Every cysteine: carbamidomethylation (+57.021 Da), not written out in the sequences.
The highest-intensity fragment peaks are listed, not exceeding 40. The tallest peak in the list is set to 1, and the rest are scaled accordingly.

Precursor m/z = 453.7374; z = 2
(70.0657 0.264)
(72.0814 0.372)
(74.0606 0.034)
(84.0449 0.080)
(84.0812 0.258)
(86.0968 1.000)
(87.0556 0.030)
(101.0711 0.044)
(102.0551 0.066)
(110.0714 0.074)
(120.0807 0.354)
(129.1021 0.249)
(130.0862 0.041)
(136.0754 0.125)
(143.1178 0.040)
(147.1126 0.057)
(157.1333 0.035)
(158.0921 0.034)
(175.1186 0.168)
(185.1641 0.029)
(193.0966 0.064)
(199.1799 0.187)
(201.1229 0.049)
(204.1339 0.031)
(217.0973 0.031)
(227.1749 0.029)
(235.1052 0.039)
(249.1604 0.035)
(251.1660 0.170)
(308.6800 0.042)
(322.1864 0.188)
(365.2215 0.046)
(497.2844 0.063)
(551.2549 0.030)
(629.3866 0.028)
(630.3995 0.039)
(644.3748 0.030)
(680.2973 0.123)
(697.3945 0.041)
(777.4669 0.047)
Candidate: LIENDFR
Confidence: probable
Mods: none; Formula: C40H63N11O13; Precursor error: -0.5 ppm; Explained intensity: 49%; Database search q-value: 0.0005; Protein match: Ribosomal protein S11 (rps11, A0A6G7IW62); Organism: Phaeodactylum tricornutum; Order not fixed by the main ion series: N4-D5
Interpreted peaks: immonium E-H2O (84.0449) | immonium L/I (86.0968) | immonium N (87.0556) | immonium E (102.0551) | immonium F (120.0807) | y1-NH3 (158.0921) | y1 (175.1186) | a2 (199.1799) | b2 (227.1749) | y2 (322.1864) | y4 (551.2549) | y5 (680.2973)

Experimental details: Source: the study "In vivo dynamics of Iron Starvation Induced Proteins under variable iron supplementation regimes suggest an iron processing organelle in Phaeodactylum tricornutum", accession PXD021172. organism=Phaeodactylum tricornutum. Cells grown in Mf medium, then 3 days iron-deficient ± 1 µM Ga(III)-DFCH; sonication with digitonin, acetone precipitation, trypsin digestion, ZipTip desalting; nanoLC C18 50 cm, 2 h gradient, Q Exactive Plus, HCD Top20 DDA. Conditions of this sample: material: cells. Proteolytic enzyme: trypsin. Data acquired on Q Exactive Plus.